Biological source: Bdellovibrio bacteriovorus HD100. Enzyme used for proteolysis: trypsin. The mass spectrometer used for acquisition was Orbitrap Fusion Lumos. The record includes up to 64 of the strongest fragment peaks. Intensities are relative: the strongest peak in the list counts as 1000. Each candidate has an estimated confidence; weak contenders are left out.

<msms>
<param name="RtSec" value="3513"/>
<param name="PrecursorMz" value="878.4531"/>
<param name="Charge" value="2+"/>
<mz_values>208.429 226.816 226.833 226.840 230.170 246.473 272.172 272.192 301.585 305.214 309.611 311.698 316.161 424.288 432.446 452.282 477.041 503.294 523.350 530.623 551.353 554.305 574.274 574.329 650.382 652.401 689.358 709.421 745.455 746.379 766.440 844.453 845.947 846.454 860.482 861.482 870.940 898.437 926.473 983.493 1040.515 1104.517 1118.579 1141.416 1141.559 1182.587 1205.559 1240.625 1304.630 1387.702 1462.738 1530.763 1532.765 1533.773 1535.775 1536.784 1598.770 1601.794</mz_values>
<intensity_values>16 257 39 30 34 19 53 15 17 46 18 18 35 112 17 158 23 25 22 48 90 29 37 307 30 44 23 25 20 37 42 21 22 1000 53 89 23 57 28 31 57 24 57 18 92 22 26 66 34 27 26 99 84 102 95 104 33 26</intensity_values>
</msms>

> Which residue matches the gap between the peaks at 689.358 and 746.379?
The two peaks differ by 57.021; this matches glycine (G), residue mass 57.021.

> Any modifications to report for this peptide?
Yes, the peptide bears a TMTpro tag on the N-terminus and oxidation on M7.

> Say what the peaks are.
503.294 → y5+
574.329 → y6+ +A
689.358 → y7+ +D
746.379 → y8+ +G
1104.517 → y12+
1205.559 → y13+ +T
1304.630 → y14+ +V
452.282 → b1+ +[TMTpro]-F
551.353 → b2+ +V
652.401 → b3+ +T
709.421 → b4+ +G
766.440 → b5+ +G
1182.587 → b9+
316.161 → y3-NH3+
926.473 → y10-CH4SO+
983.493 → y11-CH4SO+
1040.515 → y12-CH4SO+
1141.559 → y13-CH4SO+
1240.625 → y14-CH4SO+
1118.579 → b9-CH4SO+
424.288 → a1+
523.350 → a2+
846.454 → precursor-CH4SO++
305.214 → tag ion

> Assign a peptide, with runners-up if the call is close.
[TMTpro]-FVTGGPM[Oxidation]GDAGLTGR
P(correct): 99%
Other contenders: nothing close

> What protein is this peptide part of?
S-adenosylmethionine synthase (metK, Q6MPK2), residues 231 to 245.

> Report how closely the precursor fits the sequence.
Theoretical m/z = 878.4546, thus error = -1.7 ppm.